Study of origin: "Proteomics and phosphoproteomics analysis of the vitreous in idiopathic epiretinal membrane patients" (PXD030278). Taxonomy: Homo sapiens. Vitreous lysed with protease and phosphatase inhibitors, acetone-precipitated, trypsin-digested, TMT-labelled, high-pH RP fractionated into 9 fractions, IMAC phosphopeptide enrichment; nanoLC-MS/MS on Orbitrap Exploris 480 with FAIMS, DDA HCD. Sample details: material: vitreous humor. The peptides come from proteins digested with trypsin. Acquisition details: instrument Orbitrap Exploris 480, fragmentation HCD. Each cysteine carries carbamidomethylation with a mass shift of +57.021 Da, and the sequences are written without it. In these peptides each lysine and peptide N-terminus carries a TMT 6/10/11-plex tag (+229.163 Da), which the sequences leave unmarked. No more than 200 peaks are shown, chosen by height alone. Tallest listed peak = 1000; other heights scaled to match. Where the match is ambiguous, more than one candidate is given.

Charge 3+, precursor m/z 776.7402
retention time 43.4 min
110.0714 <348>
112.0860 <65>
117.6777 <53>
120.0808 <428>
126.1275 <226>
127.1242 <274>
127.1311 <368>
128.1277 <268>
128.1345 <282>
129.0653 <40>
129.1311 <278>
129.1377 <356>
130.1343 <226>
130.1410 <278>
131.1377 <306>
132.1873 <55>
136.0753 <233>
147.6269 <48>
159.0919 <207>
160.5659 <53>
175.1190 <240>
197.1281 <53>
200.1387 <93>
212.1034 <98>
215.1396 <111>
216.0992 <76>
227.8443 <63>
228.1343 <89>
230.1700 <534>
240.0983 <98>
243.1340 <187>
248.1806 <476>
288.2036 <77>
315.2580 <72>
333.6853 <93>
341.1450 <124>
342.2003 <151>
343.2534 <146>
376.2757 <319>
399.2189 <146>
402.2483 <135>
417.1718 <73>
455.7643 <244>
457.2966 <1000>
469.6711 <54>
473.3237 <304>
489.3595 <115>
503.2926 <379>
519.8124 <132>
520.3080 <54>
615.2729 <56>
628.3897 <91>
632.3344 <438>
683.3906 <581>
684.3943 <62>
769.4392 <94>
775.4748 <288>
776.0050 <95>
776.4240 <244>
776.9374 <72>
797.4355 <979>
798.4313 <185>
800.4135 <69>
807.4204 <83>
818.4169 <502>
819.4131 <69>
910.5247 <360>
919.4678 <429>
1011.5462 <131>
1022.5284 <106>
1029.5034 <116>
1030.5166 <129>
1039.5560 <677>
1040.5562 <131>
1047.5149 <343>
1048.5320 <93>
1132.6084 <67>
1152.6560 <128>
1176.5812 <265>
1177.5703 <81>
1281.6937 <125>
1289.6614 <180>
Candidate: LNPENLELEQTWETNIR
Match probability: 99%
Monoisotopic mass: 2327.1960 Da
Precursor mass error: +1.2 ppm
Share of listed intensity explained: 71%
Cleavages seen: 15 of 16
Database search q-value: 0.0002
Protein: Myocilin (MYOC, Q99972)
Residues: 406-422
Taxon: Homo sapiens
Marked peaks:
- 175.1190: y1+
- 288.2036: y2+
- 402.2483: y3+
- 503.2926: y4+
- 632.3344: y5+
- 818.4169: y6+
- 919.4678: y7+
- 1047.5149: y8+
- 1176.5812: y9+
- 1289.6614: y10+
- 343.2534: b1+
- 457.2966: b2+
- 683.3906: b4+
- 797.4355: b5+
- 910.5247: b6+
- 1039.5560: b7+
- 1152.6560: b8+
- 1281.6937: b9+
- 800.4135: y6-H2O+
- 1029.5034: y8-H2O+
- 1030.5166: y8-NH3+
- 1022.5284: b7-NH3+
- 315.2580: a1+
- 769.4392: a5+
- 200.1387: internal-NL-CO
- 212.1034: internal-NP
- 215.1396: internal-LE-CO
- 216.0992: internal-TN
- 228.1343: internal-NL
- 243.1340: internal-LE
- 341.1450: internal-NPE
- 112.0860: Imm-R-NH3
- 159.0919: Imm-W
- 230.1700: tag ion
- 126.1275: reporter ion
- 127.1242: reporter ion
- 127.1311: reporter ion
- 128.1277: reporter ion
- 128.1345: reporter ion
- 129.1311: reporter ion
- 129.1377: reporter ion
- 130.1343: reporter ion
- 130.1410: reporter ion
- 131.1377: reporter ion
- 684.3943: b4+ iso1
- 819.4131: y6+ iso1
- 1040.5562: b7+ iso1